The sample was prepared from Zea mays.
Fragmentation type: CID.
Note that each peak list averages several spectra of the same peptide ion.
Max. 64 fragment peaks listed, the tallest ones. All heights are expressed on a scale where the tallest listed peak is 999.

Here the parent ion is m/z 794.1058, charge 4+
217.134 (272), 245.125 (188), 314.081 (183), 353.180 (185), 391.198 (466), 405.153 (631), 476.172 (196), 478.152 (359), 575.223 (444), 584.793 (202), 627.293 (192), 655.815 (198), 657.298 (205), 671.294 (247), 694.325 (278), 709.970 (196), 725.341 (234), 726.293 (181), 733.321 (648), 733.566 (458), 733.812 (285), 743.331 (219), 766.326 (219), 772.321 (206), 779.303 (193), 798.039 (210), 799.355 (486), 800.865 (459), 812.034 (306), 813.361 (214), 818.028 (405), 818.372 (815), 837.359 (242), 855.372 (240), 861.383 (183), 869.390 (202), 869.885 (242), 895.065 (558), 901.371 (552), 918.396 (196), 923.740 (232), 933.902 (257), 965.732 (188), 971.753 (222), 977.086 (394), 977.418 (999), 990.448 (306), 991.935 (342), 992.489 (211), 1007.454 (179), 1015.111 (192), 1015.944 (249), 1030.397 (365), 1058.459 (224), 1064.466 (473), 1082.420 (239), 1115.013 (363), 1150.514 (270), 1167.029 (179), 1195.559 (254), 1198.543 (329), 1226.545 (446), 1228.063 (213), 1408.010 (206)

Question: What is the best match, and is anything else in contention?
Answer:
1. MLC[Carbamidomethyl]STEGPAVDFQHPVFNIEEDEHPM[Oxidation]K [secure, 99%]

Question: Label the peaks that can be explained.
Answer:
m/z 217.134: a_2
m/z 245.125: b_2
m/z 391.198: y_3
m/z 405.153: b_3
m/z 478.152: int. C[Carbamidomethyl]STE
m/z 575.223: b_5-H2O
m/z 657.298: y_5
m/z 709.970: y_17+++
m/z 743.331: y_12-H2O++
m/z 772.321: y_6
m/z 779.303: b_7
m/z 800.865: y_13++
m/z 818.028: y_21+++
m/z 818.372: y_21+++ 13C
m/z 837.359: y_7-CH4SO
m/z 869.390: y_14++
m/z 869.885: y_14++ 13C
m/z 901.371: y_7
m/z 923.740: y_24+++
m/z 977.086: y_25+++
m/z 977.418: y_25+++ 13C
m/z 1007.454: b_18-NH3++
m/z 1015.944: b_18++
m/z 1030.397: y_8
m/z 1058.459: precursor+++
m/z 1064.466: y_17++
m/z 1226.545: y_21++

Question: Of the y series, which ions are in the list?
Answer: y3, y5, y6, y7, y8, y13, y14, y17, y21, y24 and y25.

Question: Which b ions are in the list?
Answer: b2, b3, b7 and b18.

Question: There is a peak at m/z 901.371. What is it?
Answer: Assignment for m/z 901.371: y_7, i.e. the last 7 residues (EDEHPMK), charge 1+.